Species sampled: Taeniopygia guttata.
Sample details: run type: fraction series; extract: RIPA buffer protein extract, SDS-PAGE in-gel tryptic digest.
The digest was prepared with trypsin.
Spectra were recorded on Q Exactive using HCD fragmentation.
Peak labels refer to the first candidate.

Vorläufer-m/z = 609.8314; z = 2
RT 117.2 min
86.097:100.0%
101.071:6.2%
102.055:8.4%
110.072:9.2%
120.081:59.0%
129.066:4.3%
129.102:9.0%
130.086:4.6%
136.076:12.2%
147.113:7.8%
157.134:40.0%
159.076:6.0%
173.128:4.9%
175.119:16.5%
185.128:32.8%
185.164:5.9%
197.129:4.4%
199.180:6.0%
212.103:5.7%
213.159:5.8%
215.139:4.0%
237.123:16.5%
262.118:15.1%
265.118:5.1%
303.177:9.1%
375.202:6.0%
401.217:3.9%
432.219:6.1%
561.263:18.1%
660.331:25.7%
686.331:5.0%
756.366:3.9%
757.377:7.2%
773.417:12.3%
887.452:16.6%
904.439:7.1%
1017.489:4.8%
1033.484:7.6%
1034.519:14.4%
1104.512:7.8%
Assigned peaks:
immonium L/I	86.097
immonium Q	101.071
immonium E	102.055
immonium F	120.081
a2	157.134
y1	175.119
b2	185.128
internal LV-CO	185.164
internal LV	213.159
internal FN	262.118
y2	303.177
internal LFN	375.202
y3	432.219
y4	561.263
y5	660.331
y6	773.417
y7	887.452
y8	1034.519
Call: ALFNLVEEQR 90%
PTMs: none | Calculated mass: 1217.6404 Da | Share of listed intensity explained: 73% | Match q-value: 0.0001 | Species: Taeniopygia guttata